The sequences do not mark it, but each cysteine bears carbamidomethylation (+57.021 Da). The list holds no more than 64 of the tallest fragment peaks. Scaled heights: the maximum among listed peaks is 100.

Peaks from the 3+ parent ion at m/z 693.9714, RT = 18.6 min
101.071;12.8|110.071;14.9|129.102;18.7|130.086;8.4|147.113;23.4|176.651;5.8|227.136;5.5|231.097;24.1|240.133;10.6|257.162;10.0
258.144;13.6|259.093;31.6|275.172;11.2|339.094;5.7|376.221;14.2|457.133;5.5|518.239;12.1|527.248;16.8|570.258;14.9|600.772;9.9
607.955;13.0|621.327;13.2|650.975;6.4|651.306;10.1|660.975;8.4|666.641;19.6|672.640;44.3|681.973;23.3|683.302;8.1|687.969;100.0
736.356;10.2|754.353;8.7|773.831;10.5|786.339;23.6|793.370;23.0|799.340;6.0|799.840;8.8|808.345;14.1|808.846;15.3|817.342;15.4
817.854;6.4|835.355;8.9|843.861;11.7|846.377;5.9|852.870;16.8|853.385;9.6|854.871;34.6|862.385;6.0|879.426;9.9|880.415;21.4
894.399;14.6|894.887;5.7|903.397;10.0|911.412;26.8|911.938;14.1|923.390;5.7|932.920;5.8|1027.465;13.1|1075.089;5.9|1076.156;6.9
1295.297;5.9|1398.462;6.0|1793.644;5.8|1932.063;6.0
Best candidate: EELHRWSDM[Oxidation]SGDSSATQK, 99%
Modifications: oxidation on M9 | Monoisotopic mass: 2078.8963 Da | Bonds covered: 12 of 17 | Protein's organism: Homo sapiens | Stretches of unproven order: R5-D8
Fragment assignments: 147.113 y(1), 275.172 y(2), 376.221 y(3), 621.327 y(6), 736.356 y(7), 793.370 y(8), 880.415 y(9), 786.339 y(14)++, 854.871 y(15)++, 911.412 y(16)++, 259.093 b(2), 527.248 b(8)++, 817.342 b(14)++, 129.102 y(1)-H2O, 130.086 y(1)-NH3, 257.162 y(2)-H2O, 258.144 y(2)-NH3, 862.385 y(9)-H2O, 518.239 b(8)-H2O++, 843.861 b(15)-H2O++, 231.097 a(2), 672.640 parent-CH4SO+++, 687.969 parent-H2O+++, 101.071 imm. Q, 110.071 imm. H

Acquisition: The sample was obtained from Homo sapiens. Cleavage enzyme: trypsin. These are HCD spectra.